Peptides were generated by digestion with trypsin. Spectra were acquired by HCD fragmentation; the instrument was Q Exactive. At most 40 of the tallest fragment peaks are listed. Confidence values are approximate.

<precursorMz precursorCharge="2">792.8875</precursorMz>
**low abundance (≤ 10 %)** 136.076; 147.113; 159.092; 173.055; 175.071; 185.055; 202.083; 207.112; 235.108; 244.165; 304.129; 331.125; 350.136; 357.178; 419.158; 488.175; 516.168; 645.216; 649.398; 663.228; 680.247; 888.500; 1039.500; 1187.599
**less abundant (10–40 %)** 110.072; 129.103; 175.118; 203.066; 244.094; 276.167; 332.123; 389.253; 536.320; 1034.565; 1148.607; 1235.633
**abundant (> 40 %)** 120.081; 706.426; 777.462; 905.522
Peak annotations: 175.12 = y1, 276.17 = y2, 389.25 = y3, 536.32 = y4, 649.40 = y5, 706.43 = y6, 777.46 = y7, 905.52 = y8, 1034.57 = y9, 1148.61 = y10, 1235.63 = y11, 203.07 = b2, 350.14 = b3, 680.25 = b6, 888.50 = y8-17, 185.06 = b2-18, 332.12 = b3-18, 419.16 = b4-18, 663.23 = b6-17, 175.07 = a2, 202.08 = internal SN, 207.11 = internal SF-28, 235.11 = internal SF, 244.09 = internal NE, 331.13 = internal SNE, 120.08 = immonium F
Sequences that fit: {"DSFSNEQAGLFITR": "99%"}
Modified residues: none
Chemical formula: C69H105N19O24
Intensity explained: 84%
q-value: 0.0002
Neutral mass: 1583.760 Da